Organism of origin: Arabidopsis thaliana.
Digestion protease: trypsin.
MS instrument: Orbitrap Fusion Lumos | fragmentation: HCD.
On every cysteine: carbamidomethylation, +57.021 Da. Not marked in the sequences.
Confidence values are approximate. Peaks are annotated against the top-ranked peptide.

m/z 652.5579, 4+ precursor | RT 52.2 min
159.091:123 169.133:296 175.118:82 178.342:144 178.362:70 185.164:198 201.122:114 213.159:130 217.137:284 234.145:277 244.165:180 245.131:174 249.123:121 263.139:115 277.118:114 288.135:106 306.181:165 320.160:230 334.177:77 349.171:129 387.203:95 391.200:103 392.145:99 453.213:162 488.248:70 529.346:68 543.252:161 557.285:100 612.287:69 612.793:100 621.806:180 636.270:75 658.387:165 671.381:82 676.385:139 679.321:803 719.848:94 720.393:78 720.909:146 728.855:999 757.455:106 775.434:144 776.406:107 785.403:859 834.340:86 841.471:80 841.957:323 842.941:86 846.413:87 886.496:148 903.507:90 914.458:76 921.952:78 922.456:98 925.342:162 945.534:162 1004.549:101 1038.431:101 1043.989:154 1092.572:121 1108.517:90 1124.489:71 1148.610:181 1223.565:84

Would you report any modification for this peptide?
No, there is none to report.

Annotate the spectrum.
  185.16 int. LV-CO
  213.16 int. LV
  217.14 a2
  234.15 y2
  245.13 b2
  249.12 int. FE-CO
  277.12 int. FE
  349.17 y3
  387.20 int. CIL
  392.15 int. FED
  453.21 y12 3+
  543.25 y5
  557.29 y10 2+
  621.81 y11 2+
  636.27 b5
  679.32 y12 2+
  719.85 y13-H2O 2+
  728.86 y13 2+
  785.40 y14 2+
  921.95 y16 2+
  922.46 y16 2+ isotope
  925.34 b7
  1038.43 b8
  1043.99 y18 2+
  1108.52 y19 2+

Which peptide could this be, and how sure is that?
LMFEDECILVDETDRVVGHDSK
Confidence in the match: 99%

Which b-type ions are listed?
b2, b5, b7 and b8.